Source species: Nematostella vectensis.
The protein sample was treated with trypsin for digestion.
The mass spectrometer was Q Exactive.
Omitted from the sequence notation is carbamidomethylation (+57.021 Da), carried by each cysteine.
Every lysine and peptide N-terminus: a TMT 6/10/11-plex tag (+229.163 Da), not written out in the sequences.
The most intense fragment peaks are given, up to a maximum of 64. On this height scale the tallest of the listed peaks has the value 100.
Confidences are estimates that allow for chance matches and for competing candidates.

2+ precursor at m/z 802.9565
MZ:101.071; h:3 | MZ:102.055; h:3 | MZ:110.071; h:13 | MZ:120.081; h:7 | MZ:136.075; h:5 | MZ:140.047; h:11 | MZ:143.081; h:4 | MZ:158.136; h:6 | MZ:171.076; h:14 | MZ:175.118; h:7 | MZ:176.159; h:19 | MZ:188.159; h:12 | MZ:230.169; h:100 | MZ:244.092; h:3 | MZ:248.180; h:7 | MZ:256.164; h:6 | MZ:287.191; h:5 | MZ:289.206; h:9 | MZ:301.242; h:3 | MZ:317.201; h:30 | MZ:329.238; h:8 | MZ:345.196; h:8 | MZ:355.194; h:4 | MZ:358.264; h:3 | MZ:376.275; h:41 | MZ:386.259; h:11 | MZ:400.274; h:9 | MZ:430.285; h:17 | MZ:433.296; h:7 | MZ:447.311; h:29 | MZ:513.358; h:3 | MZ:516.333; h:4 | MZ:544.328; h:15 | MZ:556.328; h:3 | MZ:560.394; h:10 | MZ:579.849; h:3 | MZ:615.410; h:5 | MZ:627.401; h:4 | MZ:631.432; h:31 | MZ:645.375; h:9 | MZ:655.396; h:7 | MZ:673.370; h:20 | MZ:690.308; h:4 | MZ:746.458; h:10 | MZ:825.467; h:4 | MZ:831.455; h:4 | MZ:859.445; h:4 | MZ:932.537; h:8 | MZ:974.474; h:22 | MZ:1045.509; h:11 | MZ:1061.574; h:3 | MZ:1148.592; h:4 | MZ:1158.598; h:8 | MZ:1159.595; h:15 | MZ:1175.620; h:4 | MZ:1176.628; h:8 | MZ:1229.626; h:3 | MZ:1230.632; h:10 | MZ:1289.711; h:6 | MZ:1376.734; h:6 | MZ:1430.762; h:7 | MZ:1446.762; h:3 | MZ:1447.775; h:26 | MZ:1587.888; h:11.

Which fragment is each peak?
y1 +K (376.275), y2 +A (447.311), y3 +L (560.394), y4 +A (631.432), y5 +D (746.458), y6 +W (932.537), y7 +E (1061.574), y8 +N (1175.620), b1 +S (317.201), b2 +I (430.285), b3 +N (544.328), b4 +E (673.370), b5 +W (859.445), b6 +D (974.474), b7 +A (1045.509), b8 +L (1158.598), b9 +A (1229.626), y1-H2O (358.264), a1 (289.206), a3 (516.333), a4 (645.375), a5 (831.455), int ALA (256.164), E immonium (102.055), whole tag (230.169)

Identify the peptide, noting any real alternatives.
SINEWDALAK
Estimated probability: 0.99

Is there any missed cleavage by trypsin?
No, none.